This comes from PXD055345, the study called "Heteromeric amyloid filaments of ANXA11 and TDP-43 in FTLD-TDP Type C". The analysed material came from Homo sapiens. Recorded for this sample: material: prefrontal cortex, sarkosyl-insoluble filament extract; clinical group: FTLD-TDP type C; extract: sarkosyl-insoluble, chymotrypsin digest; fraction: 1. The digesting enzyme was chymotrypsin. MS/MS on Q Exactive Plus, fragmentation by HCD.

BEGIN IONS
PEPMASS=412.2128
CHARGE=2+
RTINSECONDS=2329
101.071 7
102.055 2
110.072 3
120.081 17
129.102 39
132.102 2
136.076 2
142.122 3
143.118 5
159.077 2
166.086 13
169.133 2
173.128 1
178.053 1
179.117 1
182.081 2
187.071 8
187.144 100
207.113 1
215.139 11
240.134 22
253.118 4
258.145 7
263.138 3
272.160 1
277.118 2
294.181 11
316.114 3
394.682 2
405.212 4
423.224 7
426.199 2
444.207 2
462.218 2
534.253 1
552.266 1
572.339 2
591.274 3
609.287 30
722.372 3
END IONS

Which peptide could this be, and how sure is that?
{"TLGEEKF": "99%"}

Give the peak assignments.
| m/z | ion |
|---|---|
| 166.086 | y1 |
| 294.181 | y2 |
| 423.224 | y3 |
| 552.266 | y4 |
| 609.287 | y5 |
| 722.372 | y6 |
| 215.139 | b2 |
| 272.160 | b3 |
| 405.212 | y3-H2O |
| 534.253 | y4-H2O |
| 591.274 | y5-H2O |
| 187.144 | a2 |
| 159.077 | int. GE-CO |
| 187.071 | int. GE |
| 240.134 | int. EK-H2O |
| 258.145 | int. EK |
| 316.114 | int. GEE |
| 444.207 | int. GEEK |
| 102.055 | E immonium |
| 120.081 | F immonium |

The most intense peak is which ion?
You are looking at a2 at m/z 187.144, which corresponds to the first 2 residues (TL), charge 1+, minus CO.

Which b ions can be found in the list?
b2 and b3.

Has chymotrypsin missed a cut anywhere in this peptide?
Missed after L2; count 1.